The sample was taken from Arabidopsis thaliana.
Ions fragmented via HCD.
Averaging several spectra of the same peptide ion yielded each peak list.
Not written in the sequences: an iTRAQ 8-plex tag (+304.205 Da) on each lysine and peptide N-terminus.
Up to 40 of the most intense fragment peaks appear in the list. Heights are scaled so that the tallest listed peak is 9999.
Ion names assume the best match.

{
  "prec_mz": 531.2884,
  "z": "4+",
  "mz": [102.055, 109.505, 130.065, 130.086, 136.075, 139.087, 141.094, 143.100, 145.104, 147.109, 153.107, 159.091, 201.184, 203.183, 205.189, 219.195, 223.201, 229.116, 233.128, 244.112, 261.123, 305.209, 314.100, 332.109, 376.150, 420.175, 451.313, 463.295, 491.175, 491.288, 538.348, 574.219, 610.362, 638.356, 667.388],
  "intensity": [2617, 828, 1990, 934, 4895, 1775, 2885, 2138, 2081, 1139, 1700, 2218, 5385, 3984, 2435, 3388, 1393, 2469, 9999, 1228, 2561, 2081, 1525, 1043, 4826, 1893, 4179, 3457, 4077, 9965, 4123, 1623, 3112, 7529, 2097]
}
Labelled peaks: 451.313 [y1], 538.348 [y2], 667.388 [y3], 491.288 [b1], 638.356 [b2], 463.295 [a1], 610.362 [a2], 314.100 [internal-DDT-18], 332.109 [internal-DDT], 376.150 [internal-PYD], 491.175 [internal-PYDD], 102.055 [Imm-E], 136.075 [Imm-Y], 159.091 [Imm-W], 305.209 [tag ion]
Hits:
- WFLPYDDTLESK (90%)
Mods: only the fixed ones; Chemical formula: C86[13C]14H148N20[15N]2O28; Matched intensity: 53%; Bonds covered: 5 of 11; Source protein: Myrosinase 2 (TGG2, Q9C5C2); Residues: 290-301; Species: Arabidopsis thaliana